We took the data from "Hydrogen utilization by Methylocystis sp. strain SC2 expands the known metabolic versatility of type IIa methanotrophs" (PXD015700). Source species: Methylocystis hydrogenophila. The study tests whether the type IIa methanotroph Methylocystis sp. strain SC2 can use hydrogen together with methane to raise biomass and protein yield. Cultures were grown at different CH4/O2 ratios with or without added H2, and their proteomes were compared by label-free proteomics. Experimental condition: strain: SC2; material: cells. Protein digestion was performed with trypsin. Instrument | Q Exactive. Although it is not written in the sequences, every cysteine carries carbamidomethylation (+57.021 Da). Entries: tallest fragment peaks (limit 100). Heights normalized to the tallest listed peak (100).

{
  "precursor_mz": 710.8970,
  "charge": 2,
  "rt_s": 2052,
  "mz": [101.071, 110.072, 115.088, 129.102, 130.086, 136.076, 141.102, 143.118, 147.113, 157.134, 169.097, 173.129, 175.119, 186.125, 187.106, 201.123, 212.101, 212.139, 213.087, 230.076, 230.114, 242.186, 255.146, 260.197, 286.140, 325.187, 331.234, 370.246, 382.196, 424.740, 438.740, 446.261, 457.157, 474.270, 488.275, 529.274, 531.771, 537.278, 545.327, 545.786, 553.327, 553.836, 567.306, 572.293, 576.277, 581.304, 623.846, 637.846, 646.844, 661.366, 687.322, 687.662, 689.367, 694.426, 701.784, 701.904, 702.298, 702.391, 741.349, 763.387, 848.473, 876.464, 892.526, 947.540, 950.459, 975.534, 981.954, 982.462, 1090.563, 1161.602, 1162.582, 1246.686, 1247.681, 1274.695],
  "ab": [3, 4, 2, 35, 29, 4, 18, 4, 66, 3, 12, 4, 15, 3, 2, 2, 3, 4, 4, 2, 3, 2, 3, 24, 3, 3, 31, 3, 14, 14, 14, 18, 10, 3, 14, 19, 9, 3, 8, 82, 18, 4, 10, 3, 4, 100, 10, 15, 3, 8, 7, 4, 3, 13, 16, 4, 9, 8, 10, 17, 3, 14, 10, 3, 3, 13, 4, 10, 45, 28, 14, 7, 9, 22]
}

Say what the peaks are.
110.072 [immonium H], 129.102 [y1-H2O], 130.086 [y1-NH3], 147.113 [y1], 169.097 [b2-H2O], 187.106 [b2], 242.186 [y2-H2O], 260.197 [y2], 286.140 [int(VDA)], 331.234 [y3], 382.196 [b7²⁺], 438.740 [b8²⁺], 446.261 [y4], 488.275 [b9²⁺], 529.274 [b5], 537.278 [b10-NH3²⁺], 545.327 [y5], 545.786 [b10²⁺], 553.327 [y10²⁺], 572.293 [b11-H2O²⁺], 581.304 [b11²⁺], 637.846 [b12²⁺], 661.366 [y12²⁺], 702.391 [precursor-NH3²⁺], 763.387 [b7], 848.473 [a8], 876.464 [b8], 892.526 [y8], 947.540 [a9], 975.534 [b9], 1090.563 [b10], 1161.602 [b11], 1246.686 [a12], 1247.681 [a12 iso1], 1274.695 [b12]

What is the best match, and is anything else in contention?
VSEGRPHIVDAIK
Estimated probability: 99%

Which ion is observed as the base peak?
mz=581.304; ion=b11²⁺; description=the first 11 residues (VSEGRPHIVDA), charge 2+

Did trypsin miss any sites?
Zero.

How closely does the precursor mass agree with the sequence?
The m/z calculates to 710.8990, so the error is -2.8 ppm.

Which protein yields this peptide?
Carbamoyl phosphate synthase large chain (carB, A0A9W6GTI3, Methylocystis echinoides), residues 1029 to 1041 (not unique: other genes encoding it, 1).